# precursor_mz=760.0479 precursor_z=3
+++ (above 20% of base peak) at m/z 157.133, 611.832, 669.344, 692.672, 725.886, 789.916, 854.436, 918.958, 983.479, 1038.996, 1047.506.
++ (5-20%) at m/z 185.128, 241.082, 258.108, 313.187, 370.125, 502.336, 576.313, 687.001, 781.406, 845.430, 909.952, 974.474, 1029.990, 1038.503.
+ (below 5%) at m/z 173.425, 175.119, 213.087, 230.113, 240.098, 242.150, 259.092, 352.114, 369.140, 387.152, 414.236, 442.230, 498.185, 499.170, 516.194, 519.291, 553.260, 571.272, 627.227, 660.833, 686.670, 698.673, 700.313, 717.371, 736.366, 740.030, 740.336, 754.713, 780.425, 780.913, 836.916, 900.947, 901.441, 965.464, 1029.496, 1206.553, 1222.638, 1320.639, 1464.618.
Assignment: ALQEEEQLDANTRYDLLTR
Est. probability: 99%
PTMs: none; Chemical formula: C96H156N28O36; Precursor mass error: -0.8 ppm; Protein's organism: [Clostridium] asparagiforme
Peak identities: [(157.133, "a_2"), (175.119, "y_1"), (185.128, "b_2"), (230.113, "internal-QE-CO"), (240.098, "internal-QE-H2O"), (241.082, "internal-EE-H2O"), (242.150, "internal-LQ"), (258.108, "internal-QE"), (259.092, "internal-EE"), (313.187, "b_3"), (369.140, "internal-QEE-H2O"), (387.152, "internal-QEE"), (414.236, "a_4"), (442.230, "b_4"), (502.336, "y_4"), (516.194, "internal-QEEE"), (519.291, "y_8++"), (553.260, "b_5-H2O"), (571.272, "b_5"), (576.313, "y_9++"), (611.832, "y_10++"), (660.833, "y_11-NH3++"), (669.344, "y_11++"), (698.673, "y_17+++"), (700.313, "b_6"), (717.371, "y_12-NH3++"), (725.886, "y_12++"), (736.366, "y_18+++"), (780.425, "y_6"), (780.913, "y_13-H2O++"), (781.406, "y_13-NH3++"), (789.916, "y_13++"), (845.430, "y_14-H2O++"), (854.436, "y_14++"), (909.952, "y_15-H2O++"), (918.958, "y_15++"), (974.474, "y_16-H2O++"), (983.479, "y_16++"), (1038.503, "y_17-H2O++"), (1038.996, "y_17-NH3++"), (1047.506, "y_17++")]

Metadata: Experimental condition: material: cell lysate; treatment: vehicle (DMSO); time: 4 h. The peptides come from proteins digested with trypsin. Instrument for these spectra: Orbitrap Fusion.